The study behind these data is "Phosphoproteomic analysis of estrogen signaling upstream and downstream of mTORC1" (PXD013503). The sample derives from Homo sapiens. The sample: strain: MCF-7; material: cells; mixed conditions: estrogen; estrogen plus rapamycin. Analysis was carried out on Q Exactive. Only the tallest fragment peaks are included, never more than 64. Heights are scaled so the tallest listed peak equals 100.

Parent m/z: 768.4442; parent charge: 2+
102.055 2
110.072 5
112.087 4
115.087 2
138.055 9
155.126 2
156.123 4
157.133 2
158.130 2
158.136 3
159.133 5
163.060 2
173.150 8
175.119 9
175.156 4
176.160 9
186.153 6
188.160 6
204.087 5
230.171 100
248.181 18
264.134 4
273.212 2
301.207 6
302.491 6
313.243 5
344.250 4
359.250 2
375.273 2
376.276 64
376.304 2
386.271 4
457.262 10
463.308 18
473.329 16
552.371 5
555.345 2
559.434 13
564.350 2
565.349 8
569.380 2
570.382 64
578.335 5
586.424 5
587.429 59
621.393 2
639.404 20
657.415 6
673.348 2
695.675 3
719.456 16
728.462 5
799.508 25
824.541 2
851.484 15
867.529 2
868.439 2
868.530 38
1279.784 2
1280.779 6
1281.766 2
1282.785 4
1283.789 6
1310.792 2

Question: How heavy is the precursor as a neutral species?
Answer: 1534.874 Da, calculated as (m/z − 1.00728) × 2.

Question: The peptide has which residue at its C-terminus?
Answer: Lysine, symbol K.

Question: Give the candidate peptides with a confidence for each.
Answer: (tmt)-K(tmt)PDS(ph)PPK(tmt)
Est. probability: 0.99

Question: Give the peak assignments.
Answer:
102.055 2 n/a
110.072 5 n/a
112.087 4 n/a
115.087 2 n/a
138.055 9 n/a
155.126 2 n/a
156.123 4 n/a
157.133 2 n/a
158.130 2 n/a
158.136 3 n/a
159.133 5 n/a
163.060 2 n/a
173.150 8 n/a
175.119 9 n/a
175.156 4 n/a
176.160 9 n/a
186.153 6 n/a
188.160 6 n/a
204.087 5 n/a
230.171 100 intact tag
248.181 18 n/a
264.134 4 n/a
273.212 2 n/a
301.207 6 n/a
302.491 6 n/a
313.243 5 n/a
344.250 4 n/a
359.250 2 y1-NH3
375.273 2 n/a
376.276 64 y1
376.304 2 n/a
386.271 4 n/a
457.262 10 n/a
463.308 18 n/a
473.329 16 y2
552.371 5 y3-H2O
555.345 2 n/a
559.434 13 a1
564.350 2 n/a
565.349 8 n/a
569.380 2 n/a
570.382 64 y3
578.335 5 n/a
586.424 5 n/a
587.429 59 b1
621.393 2 n/a
639.404 20 y4-H3PO4
657.415 6 n/a
673.348 2 n/a
695.675 3 n/a
719.456 16 p-H3PO4(2+)
728.462 5 n/a
799.508 25 b3
824.541 2 n/a
851.484 15 y6-H3PO4
867.529 2 n/a
868.439 2 n/a
868.530 38 b4-H3PO4
1279.784 2 n/a
1280.779 6 n/a
1281.766 2 n/a
1282.785 4 n/a
1283.789 6 n/a
1310.792 2 n/a

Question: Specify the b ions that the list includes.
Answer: b1 and b3.

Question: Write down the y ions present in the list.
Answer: y1, y2 and y3.